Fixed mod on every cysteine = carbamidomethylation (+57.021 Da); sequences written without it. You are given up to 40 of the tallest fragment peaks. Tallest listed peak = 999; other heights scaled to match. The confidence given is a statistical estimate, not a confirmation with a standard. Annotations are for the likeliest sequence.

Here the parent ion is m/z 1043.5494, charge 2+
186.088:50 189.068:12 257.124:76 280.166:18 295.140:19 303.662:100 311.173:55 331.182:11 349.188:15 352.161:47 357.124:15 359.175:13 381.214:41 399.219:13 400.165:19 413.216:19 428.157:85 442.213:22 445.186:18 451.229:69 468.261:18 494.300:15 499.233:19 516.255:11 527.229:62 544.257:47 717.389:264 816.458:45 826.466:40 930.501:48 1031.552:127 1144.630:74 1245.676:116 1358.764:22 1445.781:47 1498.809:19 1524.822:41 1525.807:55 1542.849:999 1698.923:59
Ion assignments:
y_15: 1542.849
y_7: 717.389
y_10: 1031.552
y_12: 1245.676
b_5-NH3: 428.157
b_3: 257.124
y_11: 1144.630
b_6-NH3: 527.229
y_17: 1698.923
NVP internal: 311.173
y_15-NH3: 1525.807
b_2: 186.088
y_9: 930.501
b_6: 544.257
y_14: 1445.781
y_8: 816.458
y_15-H2O: 1524.822
y_13: 1358.764
b_5: 445.186
AMGV internal: 359.175
MG internal: 189.068
ID: ANAMGVPSLTITNVPGSTLSR
Reliability: 0.99
Close rivals: n/a
PTMs: none
Calculated monoisotopic mass: 2085.0888 Da
Error: -2.2 ppm
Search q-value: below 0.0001
From protein: Glutamine--fructose-6-phosphate aminotransferase [isomerizing] (glmS, Q8DTY0)
Measured neutral mass: 2085.084 Da

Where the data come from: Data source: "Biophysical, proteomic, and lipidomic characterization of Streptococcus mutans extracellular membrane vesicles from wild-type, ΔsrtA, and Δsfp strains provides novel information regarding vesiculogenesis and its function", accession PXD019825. Material from Streptococcus mutans serotype C was analysed. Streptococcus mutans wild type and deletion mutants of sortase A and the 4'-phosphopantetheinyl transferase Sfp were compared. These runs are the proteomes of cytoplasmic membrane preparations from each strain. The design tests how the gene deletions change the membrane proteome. Enzyme used for proteolysis: trypsin. Instrument of acquisition: Q Exactive HF.